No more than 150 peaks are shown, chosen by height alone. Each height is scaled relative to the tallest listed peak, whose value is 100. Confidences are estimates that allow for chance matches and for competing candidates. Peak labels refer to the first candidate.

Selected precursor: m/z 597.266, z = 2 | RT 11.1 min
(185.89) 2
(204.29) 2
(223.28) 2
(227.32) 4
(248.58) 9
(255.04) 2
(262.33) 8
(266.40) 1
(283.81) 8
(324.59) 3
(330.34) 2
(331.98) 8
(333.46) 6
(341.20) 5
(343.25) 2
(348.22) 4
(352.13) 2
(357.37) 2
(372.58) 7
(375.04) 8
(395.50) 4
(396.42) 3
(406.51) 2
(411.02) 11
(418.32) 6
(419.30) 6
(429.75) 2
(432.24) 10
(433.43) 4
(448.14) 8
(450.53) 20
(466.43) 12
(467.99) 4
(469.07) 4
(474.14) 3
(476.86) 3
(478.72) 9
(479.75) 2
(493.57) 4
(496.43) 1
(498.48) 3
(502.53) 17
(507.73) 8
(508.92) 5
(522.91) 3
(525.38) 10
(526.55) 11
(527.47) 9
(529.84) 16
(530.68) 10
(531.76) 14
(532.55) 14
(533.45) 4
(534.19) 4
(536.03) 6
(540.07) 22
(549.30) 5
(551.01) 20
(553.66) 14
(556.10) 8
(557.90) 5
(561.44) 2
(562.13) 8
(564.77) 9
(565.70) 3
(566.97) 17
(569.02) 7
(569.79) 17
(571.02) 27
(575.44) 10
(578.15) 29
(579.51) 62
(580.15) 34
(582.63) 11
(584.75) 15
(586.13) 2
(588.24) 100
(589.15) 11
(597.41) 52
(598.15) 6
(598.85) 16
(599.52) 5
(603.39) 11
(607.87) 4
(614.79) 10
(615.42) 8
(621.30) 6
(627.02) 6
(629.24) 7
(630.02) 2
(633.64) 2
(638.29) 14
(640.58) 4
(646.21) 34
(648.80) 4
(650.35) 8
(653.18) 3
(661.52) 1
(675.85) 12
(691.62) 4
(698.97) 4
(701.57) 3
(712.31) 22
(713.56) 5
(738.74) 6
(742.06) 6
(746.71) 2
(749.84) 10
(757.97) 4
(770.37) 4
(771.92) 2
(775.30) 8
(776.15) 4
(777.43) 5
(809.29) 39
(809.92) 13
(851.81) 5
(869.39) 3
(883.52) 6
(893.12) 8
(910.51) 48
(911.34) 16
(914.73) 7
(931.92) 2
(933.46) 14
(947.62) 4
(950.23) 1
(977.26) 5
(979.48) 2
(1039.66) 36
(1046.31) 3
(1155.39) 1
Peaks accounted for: 418.32 is y3 | 588.24 is precursor-H2O^2 | 629.24 is y5-NH3 | 646.21 is y5 | 809.29 is y6 | 910.51 is y7 | 911.34 is y7 13C | 933.46 is b8-NH3 | 1039.66 is y8
Sequence: GPETYNNC[Propionamide]PK
Reliability: 0.99
Alternatives: none
Modified residues: propionamide on C8
Theoretical neutral mass: 1192.5183 Da
Bonds covered: 5 of 9
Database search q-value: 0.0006
Organism: Desulfovibrio falkowii
Order not fixed by the main ion series: G1-P2, C8-K10

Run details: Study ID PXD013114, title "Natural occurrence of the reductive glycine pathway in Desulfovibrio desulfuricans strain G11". Derived from Desulfovibrio falkowii. Tests whether Desulfovibrio desulfuricans strain G11 fixes CO2 through the reductive glycine pathway. Label-free proteomes of cells grown autotrophically (H2/CO2/sulphate) were compared with cells grown heterotrophically with added acetate (acetate/H2/CO2/sulphate), in biological replicates; only two heterotrophic runs are in this set. Sample conditions: strain: G11 (DSM 7057); material: cells; medium: heterotrophic (acetate/H2/CO2/sulphate); time: late exponential phase. Proteolytic enzyme: trypsin. How were the spectra acquired? On LTQ Orbitrap, using CID. MS2 resolution: low (0.5 m/z tolerance).